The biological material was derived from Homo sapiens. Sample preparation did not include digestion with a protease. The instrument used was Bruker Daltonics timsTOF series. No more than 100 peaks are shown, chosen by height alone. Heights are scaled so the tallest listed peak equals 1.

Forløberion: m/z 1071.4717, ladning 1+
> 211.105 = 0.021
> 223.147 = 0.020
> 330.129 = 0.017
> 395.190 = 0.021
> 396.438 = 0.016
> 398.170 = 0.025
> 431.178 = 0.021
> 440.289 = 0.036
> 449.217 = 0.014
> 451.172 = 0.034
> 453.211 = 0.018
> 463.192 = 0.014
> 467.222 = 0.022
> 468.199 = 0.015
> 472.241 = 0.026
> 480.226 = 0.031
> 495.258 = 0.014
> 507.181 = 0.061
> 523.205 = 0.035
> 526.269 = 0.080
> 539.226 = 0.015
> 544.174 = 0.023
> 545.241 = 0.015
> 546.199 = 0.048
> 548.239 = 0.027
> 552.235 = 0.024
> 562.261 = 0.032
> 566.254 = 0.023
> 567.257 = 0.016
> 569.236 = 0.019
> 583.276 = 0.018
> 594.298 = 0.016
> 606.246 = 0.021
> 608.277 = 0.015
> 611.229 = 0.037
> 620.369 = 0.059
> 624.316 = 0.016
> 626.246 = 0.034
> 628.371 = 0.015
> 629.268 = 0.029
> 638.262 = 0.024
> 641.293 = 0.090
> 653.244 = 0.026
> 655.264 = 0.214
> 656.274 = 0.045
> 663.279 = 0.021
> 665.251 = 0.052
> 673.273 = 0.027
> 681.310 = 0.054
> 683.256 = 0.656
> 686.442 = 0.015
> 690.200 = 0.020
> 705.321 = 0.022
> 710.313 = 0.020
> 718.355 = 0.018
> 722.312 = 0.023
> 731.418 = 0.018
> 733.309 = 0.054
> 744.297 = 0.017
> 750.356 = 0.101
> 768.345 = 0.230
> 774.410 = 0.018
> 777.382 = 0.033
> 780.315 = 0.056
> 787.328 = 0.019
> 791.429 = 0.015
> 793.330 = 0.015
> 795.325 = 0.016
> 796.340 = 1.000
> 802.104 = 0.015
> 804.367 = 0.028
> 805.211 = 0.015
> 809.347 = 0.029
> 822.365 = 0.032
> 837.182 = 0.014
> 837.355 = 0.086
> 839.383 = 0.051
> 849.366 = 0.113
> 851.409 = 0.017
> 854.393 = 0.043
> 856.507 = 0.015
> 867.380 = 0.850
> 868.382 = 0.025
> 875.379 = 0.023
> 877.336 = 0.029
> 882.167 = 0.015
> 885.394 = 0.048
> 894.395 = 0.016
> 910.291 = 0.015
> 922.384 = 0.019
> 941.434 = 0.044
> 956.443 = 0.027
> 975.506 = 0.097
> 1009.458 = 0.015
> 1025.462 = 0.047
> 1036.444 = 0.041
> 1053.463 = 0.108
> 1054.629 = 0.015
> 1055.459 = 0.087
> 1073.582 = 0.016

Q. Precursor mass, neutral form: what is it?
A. 1070.464 Da, from (m/z − 1.00728) × 1.

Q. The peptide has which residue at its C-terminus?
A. W, that is, tryptophan.

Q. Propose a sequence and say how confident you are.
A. DSVEDHLAW
Probability: 0.99

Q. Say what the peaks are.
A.
  796.340 b7
  867.380 b8
  683.256 b6
  768.345 a7
  655.264 a6
  849.366 b8-H2O
  1053.463 precursor-H2O
  641.293 y5
  526.269 y4
  665.251 b6-H2O
  839.383 a8
  546.199 b5
  656.274 a6 M+1
  956.443 y8
  868.382 b8 M+1
  431.178 b4
  851.409 y7-H2O

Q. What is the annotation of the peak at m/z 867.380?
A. The signal at m/z 867.380 corresponds to b8, namely the first 8 residues (DSVEDHLA), charge 1+.

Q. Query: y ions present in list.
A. y4, y5 and y8.

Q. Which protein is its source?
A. Peroxiredoxin-6 (PRDX6, P30041), residues 74 to 82.